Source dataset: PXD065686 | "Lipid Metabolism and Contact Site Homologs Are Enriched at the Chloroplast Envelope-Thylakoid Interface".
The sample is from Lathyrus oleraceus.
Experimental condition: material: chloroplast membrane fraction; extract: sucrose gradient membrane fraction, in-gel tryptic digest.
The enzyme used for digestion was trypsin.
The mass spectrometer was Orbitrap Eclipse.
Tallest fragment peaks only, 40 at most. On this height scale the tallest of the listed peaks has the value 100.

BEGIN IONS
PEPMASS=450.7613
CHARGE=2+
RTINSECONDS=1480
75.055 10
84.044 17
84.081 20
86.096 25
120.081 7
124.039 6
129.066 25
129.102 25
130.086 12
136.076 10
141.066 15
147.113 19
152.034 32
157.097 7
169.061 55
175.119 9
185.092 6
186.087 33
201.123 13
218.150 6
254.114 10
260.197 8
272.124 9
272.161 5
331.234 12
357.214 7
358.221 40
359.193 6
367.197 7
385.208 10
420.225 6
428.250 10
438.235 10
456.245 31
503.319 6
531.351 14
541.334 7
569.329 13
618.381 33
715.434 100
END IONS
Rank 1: GQPSSLALK
Posterior probability: 99%
Molecular formula: C39H69N11O13
Error: +0.5 ppm
Bonds covered: 6 of 8
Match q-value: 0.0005
Precursor neutral mass: 899.508 Da
Stretches of unproven order: G1-Q2, S5-L6
Matched peaks:
ion	m/z
Q-NH3 immonium	84.04
K-NH3 immonium	84.08
L/I immonium	86.10
y1-H2O+	129.10
y1-NH3+	130.09
y1+	147.11
internal-PS-CO	157.10
b2-NH3+	169.06
internal-PS	185.09
b2+	186.09
internal-SL	201.12
internal-PSS-H2O	254.11
y2+	260.20
internal-PSS	272.12
internal-SLA	272.16
y3+	331.23
y7++	358.22
internal-SSLA	359.19
internal-PSSL	385.21
internal-PSSLA	456.25
y5+	531.35
internal-PSSLAL	569.33
y6+	618.38
y7+	715.43